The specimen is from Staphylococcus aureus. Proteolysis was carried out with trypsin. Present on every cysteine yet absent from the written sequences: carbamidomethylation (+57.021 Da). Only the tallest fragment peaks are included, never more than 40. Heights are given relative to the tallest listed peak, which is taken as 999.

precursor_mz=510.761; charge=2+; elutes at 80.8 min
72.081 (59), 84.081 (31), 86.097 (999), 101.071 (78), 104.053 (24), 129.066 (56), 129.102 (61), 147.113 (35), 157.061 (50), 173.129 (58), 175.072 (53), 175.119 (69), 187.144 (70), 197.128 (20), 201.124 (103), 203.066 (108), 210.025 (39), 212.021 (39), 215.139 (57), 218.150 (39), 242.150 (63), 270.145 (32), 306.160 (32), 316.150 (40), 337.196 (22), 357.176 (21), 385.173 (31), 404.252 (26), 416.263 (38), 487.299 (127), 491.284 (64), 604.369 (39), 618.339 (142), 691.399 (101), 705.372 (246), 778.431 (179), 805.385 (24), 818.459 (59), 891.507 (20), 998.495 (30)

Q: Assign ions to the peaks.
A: 175.119 (y_1), 416.263 (y_3), 487.299 (y_4), 618.339 (y_5), 705.372 (y_6), 818.459 (y_7), 203.066 (b_2), 316.150 (b_3), 385.173 (b_4-H2O), 175.072 (a_2), 173.129 (internal LS-CO), 201.124 (internal LS), 86.097 (immonium L/I), 101.071 (immonium Q), 104.053 (immonium M)

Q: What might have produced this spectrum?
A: SDLSMAQLR
ID confidence: confident
Runners-up: none close
Likely co-fragmented peptide: GALSSLSSVAK/2 at m/z 510.29, with 129.066 (b_2), 147.113 (y_1), 218.150 (y_2), 242.150 (b_3), 404.252 (y_4), 491.284 (y_5), 604.369 (y_6), 691.399 (y_7), 778.431 (y_8)